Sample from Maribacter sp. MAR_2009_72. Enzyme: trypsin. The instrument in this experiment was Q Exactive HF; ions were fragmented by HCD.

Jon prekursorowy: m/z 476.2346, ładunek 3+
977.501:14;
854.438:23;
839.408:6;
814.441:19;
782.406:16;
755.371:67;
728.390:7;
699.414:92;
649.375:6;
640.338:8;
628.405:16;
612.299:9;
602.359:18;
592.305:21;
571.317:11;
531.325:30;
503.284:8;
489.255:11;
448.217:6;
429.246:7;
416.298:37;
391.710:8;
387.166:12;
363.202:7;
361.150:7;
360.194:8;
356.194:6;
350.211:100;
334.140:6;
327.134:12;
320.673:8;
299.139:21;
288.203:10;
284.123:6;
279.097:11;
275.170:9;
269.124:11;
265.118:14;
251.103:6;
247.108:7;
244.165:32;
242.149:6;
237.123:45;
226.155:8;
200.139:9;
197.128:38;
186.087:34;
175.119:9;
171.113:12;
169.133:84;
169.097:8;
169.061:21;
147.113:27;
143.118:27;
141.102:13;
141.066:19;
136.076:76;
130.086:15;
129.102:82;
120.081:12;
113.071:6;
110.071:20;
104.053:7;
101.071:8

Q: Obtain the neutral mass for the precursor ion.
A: Applying (m/z − 1.00728) × 3 yields 1425.682 Da.

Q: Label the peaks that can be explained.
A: y1 at 147.113 | y3 at 416.298 | y4 at 531.325 | y5 at 602.359 | y6 at 699.414 | y6^2 at 350.211 | y7 at 814.441 | y8 at 977.501 | y8^2 at 489.255 | b2 at 186.087 | y1-18 at 129.102 | y1-17 at 130.086 | y3-17^2 at 200.139 | y10-18^2 at 612.299 | b2-17 at 169.061 | b3-18 at 269.124 | DPA internal at 284.123 | imm. Y at 136.076

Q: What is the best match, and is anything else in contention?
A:
1. ANTYYDPADLRK (secure)

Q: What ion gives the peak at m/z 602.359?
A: m/z: 602.359 | Ion: y5 | Description: the last 5 residues (ADLRK), charge 1+

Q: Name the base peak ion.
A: The peak at m/z 350.211 comes from y6^2, that is, the last 6 residues (PADLRK), charge 2+.

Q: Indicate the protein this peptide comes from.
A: Alkylhydroperoxidase/carboxymuconolactone decarboxylase family protein (SAMN05192545_3362, A0ABY0UWZ4, Maribacter dokdonensis), residues 302 to 313; the same sequence is also encoded elsewhere (other genes: 1).

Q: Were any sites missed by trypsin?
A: 1 altogether: after R11.